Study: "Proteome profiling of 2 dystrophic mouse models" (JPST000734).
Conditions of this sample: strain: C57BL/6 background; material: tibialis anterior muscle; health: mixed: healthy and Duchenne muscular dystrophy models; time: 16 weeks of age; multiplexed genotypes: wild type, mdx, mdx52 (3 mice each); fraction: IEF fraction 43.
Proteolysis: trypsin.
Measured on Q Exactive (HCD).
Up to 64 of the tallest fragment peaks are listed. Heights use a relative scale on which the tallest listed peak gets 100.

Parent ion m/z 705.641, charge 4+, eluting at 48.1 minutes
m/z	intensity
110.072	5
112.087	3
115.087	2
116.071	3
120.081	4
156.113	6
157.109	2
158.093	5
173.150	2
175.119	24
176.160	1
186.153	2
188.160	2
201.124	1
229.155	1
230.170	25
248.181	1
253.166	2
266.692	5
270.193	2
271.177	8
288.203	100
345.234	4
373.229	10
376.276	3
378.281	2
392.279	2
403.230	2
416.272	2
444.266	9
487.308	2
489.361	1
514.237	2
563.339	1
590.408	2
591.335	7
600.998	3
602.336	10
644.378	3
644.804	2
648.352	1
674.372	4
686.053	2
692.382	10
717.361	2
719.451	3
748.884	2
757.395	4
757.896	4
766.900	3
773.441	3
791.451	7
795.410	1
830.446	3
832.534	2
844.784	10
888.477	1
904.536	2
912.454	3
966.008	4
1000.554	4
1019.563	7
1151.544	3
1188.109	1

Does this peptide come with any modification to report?
Yes. Modification(s): a TMT 6/10/11-plex tag on the N-terminus, methylation on E1 and a TMT 6/10/11-plex tag on K16.

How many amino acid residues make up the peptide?
Its length is 20 residues.

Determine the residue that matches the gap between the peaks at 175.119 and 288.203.
Measured gap 113.084 versus residue mass 113.084: a match to leucine or isoleucine (L/I).

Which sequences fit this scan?
(tmt)-E(me)AFTVIDQNRDGIIDK(tmt)EDLR
ID confidence: good

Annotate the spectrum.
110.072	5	n/a
112.087	3	R-NH3 immonium
115.087	2	n/a
116.071	3	n/a
120.081	4	F immonium
156.113	6	n/a
157.109	2	y_1-H2O
158.093	5	y_1-NH3
173.150	2	n/a
175.119	24	y_1
176.160	1	n/a
186.153	2	n/a
188.160	2	n/a
201.124	1	int(TV)
229.155	1	n/a
230.170	25	whole tag
248.181	1	n/a
253.166	2	n/a
266.692	5	n/a
270.193	2	y_2-H2O
271.177	8	y_2-NH3
288.203	100	y_2
345.234	4	a_1
373.229	10	b_1
376.276	3	n/a
378.281	2	n/a
392.279	2	n/a
403.230	2	y_3
416.272	2	a_2
444.266	9	b_2
487.308	2	int(K(tmt)E)
489.361	1	n/a
514.237	2	int(DQNR)
563.339	1	a_3
590.408	2	n/a
591.335	7	b_3
600.998	3	y_13+++
602.336	10	int(DK(tmt)E)
644.378	3	y_9++
644.804	2	n/a
648.352	1	n/a
674.372	4	b_4-H2O
686.053	2	n/a
692.382	10	b_4
717.361	2	int(DK(tmt)ED)
719.451	3	n/a
748.884	2	n/a
757.395	4	n/a
757.896	4	b_11-H2O++
766.900	3	b_11++
773.441	3	b_5-H2O
791.451	7	b_5
795.410	1	b_12++
830.446	3	n/a
832.534	2	n/a
844.784	10	b_18+++
888.477	1	n/a
904.536	2	b_6
912.454	3	n/a
966.008	4	b_15++
1000.554	4	n/a
1019.563	7	b_7
1151.544	3	n/a
1188.109	1	n/a

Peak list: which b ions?
b1, b2, b3, b4, b5, b6, b7, b11, b12, b15 and b18.

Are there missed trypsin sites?
The enzyme failed to cut after R10 and K16, giving a count of 2.

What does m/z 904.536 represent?
The ion at m/z 904.536 is b_6, corresponding to the first 6 residues (EAFTVI), charge 1+.